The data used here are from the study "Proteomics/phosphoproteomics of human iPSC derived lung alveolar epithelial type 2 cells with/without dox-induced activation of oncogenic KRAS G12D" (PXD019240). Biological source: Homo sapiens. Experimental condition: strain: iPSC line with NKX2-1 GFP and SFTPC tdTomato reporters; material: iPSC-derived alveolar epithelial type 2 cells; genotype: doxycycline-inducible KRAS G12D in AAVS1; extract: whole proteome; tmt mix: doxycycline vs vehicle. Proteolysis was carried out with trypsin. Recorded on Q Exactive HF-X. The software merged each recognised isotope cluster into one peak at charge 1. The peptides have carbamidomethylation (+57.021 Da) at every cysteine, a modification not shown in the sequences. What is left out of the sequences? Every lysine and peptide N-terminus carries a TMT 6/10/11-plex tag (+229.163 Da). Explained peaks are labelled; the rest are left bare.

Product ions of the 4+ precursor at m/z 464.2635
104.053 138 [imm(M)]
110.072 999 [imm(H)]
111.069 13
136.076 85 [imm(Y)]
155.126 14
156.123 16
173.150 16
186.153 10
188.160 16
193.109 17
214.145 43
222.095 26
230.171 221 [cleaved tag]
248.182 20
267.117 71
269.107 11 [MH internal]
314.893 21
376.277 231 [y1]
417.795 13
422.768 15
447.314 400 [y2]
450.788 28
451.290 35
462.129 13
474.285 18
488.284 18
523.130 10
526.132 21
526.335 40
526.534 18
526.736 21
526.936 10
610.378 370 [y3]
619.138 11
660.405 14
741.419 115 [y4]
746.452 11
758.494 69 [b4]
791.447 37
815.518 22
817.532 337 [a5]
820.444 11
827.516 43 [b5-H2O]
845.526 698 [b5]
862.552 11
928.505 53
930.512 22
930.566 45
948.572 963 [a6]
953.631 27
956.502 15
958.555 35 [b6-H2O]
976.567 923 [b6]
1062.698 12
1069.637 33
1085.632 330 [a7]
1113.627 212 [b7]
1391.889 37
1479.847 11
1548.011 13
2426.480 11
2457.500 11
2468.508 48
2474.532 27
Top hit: GKGGSMHMYAK
Estimated confidence: 99%
Mods: only the fixed ones
Calculated mass: 1853.0260 Da
Mass error: -0.6 ppm
Intensity explained: 86%
Backbone bonds with an ion: 7 of 10
Protein: Pyruvate dehydrogenase E1 component subunit alpha, somatic form, mitochondrial (PDHA1, P08559)
Protein positions: 148-158
Neutral mass: 1853.025 Da
Residues the ladder does not order: G1-G4